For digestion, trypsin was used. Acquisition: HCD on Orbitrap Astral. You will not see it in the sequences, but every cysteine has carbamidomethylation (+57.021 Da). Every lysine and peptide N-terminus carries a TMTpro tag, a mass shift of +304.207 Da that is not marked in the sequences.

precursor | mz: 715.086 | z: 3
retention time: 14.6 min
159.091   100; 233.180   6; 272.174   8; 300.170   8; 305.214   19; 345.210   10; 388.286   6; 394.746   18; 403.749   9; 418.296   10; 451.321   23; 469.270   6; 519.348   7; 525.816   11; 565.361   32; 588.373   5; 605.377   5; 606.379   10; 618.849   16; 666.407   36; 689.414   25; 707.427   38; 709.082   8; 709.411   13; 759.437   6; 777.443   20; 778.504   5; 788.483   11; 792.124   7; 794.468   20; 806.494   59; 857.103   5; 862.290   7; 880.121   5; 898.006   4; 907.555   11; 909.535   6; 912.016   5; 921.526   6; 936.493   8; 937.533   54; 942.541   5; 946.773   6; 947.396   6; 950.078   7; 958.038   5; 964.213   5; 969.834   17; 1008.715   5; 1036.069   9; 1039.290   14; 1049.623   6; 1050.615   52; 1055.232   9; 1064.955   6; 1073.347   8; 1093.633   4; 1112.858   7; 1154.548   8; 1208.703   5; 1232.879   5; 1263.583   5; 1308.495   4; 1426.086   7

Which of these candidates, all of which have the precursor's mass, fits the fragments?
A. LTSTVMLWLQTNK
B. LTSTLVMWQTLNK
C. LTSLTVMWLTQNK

Final answer: A, LTSTVMLWLQTNK. Matched b and y ions per candidate: 13 for A, 9 for B and 9 for C.

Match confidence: 99%
Fragment annotation: 159.091 = W immonium | 806.494 = b5 | 937.533 = b6 | 1050.615 = b7 | 707.427 = b4 | 666.407 = y3 | 565.361 = y2 | 689.414 = b4-H2O | 451.321 = y1 | 777.443 = y4-NH3 | 794.468 = y4 | 305.214 = whole tag | 709.411 = precursor-NH3+++ | 907.555 = y5 | 788.483 = b5-H2O | 606.379 = b3 | 418.296 = b1 | 300.170 = internal LW | 709.082 = precursor-H2O+++ | 272.174 = internal LW-CO | 519.348 = b2 | 909.535 = a6 | 588.373 = b3-H2O | 778.504 = a5 | 1093.633 = y6